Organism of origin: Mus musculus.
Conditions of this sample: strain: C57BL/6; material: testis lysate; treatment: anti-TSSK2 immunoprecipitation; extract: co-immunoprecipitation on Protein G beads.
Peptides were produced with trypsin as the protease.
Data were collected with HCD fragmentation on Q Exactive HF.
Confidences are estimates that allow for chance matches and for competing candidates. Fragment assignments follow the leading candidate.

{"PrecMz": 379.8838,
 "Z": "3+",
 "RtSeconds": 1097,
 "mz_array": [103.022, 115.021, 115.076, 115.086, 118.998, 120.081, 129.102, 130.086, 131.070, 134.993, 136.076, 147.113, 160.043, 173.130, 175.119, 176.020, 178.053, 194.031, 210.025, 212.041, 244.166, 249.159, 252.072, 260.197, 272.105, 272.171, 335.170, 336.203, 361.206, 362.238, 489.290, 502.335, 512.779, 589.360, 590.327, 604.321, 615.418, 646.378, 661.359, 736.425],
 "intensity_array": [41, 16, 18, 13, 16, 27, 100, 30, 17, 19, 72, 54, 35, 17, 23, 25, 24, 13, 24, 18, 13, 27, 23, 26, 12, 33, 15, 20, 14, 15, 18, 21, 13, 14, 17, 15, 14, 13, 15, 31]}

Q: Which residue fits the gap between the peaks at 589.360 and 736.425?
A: It works out to 147.065, which fits phenylalanine (F) (residue mass 147.068).

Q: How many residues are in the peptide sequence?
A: The peptide is 9 residues long.

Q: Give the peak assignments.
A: imm(F) (120.081); y1-H2O (129.102); y1-NH3 (130.086); y1 (147.113); y2 (260.197); y8++ (512.779); y5 (589.360); y6 (736.425)

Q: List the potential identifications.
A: IC[Carbamidomethyl]KFTEVLK (0.99)